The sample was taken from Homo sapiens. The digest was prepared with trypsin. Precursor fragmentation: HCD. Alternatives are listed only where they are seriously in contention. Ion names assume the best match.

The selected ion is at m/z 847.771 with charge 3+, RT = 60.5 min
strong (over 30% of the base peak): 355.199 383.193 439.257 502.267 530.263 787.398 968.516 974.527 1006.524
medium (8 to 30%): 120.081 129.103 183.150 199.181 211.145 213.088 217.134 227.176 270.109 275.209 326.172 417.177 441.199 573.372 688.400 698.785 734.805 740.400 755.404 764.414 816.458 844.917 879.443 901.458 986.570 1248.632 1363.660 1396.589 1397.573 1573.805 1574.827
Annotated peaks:
275.21  y_2
573.37  y_5
688.40  y_6
816.46  y_7
986.57  y_9
1248.63  y_11
1363.66  y_12
1573.81  y_14
787.40  y_14++
844.92  y_15++
901.46  y_16++
1006.52  y_18++
417.18  b_4
530.26  b_5
740.40  b_7
968.52  b_9
129.10  y_1-H2O
755.40  y_14-CH4SO++
974.53  y_18-CH4SO++
217.13  a_2
502.27  a_5
183.15  internal IP-CO
199.18  internal LL-CO
211.15  internal IP
213.09  internal PD
227.18  internal LL
270.11  internal PDG
326.17  internal LDP
383.19  internal PDGI
439.26  internal PLLD
441.20  internal DPID
120.08  Imm-F
Best match: FPDGIPLLDPIDDM(ox)GIQDQGLKK
Match confidence: firm
From protein: Exosome RNA helicase MTR4 (MTREX, P42285); Taxon: Homo sapiens; Order not shown by the fragments: F1-G4, P6-L7, P10-I11, D13-M14, G15-I16, Q19-L21